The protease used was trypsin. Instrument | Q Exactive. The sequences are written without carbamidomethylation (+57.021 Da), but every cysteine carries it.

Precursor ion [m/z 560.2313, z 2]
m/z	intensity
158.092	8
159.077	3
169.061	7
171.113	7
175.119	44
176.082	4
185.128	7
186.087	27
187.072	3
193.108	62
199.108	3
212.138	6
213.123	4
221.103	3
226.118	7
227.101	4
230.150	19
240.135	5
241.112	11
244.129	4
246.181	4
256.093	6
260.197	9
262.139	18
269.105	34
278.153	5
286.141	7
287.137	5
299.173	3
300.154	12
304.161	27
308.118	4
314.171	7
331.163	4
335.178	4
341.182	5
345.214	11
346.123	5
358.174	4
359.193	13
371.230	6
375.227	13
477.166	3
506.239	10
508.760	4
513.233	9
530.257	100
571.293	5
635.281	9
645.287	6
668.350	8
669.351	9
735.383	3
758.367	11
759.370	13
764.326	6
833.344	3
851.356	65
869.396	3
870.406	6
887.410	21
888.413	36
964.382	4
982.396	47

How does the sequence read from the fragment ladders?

The neutral mass calculated from the precursor m/z 560.2313 and charge 2+ is 1118.448 Da.

The y ladder begins at 19.018 (water plus a proton) and is read from the C-terminus:
y1 175.119: +156.101 = R
y2 304.161: +129.042 = E
y4 506.239: +202.078 = a gap that could be A + M, or D + S, or T + T
y5 635.281: +129.042 = E
y6 764.326: +129.045 = E
y7 851.356: +87.030 = S
y8 982.396: +131.040 = M
Last y ion to whole peptide (MH+): 137.06 = H

Sequence with mass gaps: HMSEE(202.078 Da)ER.

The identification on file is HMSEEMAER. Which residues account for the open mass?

Gap 202.078 -> MA (202.078)
Calculated mass 1118.448 Da; observed 1118.448 Da.

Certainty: very high
Annotated peaks: {"y1": 175.119, "y2": 304.161, "y4": 506.239, "y5": 635.281, "y6": 764.326, "y7": 851.356, "y8": 982.396, "b2": 269.105, "y1-NH3": 158.092, "y2-NH3": 287.137, "y3-NH3": 358.174, "y7-H2O": 833.344, "y8-H2O": 964.382, "a2": 241.112, "internal SEE": 346.123, "internal MSEE": 477.166}